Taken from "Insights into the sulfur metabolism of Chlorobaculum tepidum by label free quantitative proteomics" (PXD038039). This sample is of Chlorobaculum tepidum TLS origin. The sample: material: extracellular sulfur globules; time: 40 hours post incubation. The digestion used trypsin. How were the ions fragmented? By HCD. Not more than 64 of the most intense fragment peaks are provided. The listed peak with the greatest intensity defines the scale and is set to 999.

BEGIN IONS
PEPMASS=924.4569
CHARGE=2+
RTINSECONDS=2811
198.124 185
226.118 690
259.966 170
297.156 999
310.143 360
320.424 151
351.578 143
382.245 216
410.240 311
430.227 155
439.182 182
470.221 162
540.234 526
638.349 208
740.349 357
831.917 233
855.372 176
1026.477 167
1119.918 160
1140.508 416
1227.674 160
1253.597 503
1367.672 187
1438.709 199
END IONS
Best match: NAPQALIDVADTVTEM(+31.99)K (85%); something unlisted (15%)
Molecular formula: C77H130N20O30S
Theoretical neutral mass: 1846.8982 Da
Mass error: +0.5 ppm
Explained intensity: 61%
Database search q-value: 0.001
Peaks accounted for: APQ internal at 297.156; y2 at 310.143; PQAL internal at 410.240; y3 at 439.182; y4 at 540.234; PQALID internal at 638.349; y6 at 740.349; y15++ at 831.917; y7 at 855.372; y10 at 1140.508; y11 at 1253.597